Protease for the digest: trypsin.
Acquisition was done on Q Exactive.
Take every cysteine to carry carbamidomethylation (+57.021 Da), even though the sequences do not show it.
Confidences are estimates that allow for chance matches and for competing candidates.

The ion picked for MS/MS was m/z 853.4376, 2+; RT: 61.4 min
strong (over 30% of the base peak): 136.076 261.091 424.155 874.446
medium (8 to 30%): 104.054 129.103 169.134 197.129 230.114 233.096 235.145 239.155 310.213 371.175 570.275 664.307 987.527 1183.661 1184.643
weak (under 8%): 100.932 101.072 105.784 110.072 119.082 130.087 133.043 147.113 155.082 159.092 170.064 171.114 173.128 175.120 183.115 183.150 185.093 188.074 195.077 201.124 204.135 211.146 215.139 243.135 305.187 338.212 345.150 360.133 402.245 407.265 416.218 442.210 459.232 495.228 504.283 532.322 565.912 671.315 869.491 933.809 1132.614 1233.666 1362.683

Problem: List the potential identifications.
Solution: {"MEYVPVLPICAQTGK": "confident"}

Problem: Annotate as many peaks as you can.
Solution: 147.113 [y(1)+]; 204.135 [y(2)+]; 305.187 [y(3)+]; 504.283 [y(5)+]; 664.307 [y(6)+]; 874.446 [y(8)+]; 987.527 [y(9)+]; 1183.661 [y(11)+]; 261.091 [b(2)+]; 424.155 [b(3)+]; 129.103 [y(1)-H2O+]; 130.087 [y(1)-NH3+]; 416.218 [y(4)-NH3+]; 233.096 [a(2)+]; 169.134 [int(VP-CO)]; 183.150 [int(LP-CO)]; 197.129 [int(VP)]; 211.146 [int(LP)]; 230.114 [int(QT)]; 310.213 [int(PVL)]; 360.133 [int(CAQ)]; 371.175 [int(PIC)]; 407.265 [int(PVLP)]; 442.210 [int(PICA)]; 570.275 [int(PICAQ)]; 101.072 [imm. Q]; 104.054 [imm. M]; 133.043 [imm. C(cam)]; 136.076 [imm. Y]

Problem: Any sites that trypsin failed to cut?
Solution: No missed sites.

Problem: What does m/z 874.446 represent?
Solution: mz=874.446; ion=y(8)+; description=the last 8 residues (PICAQTGK), charge 1+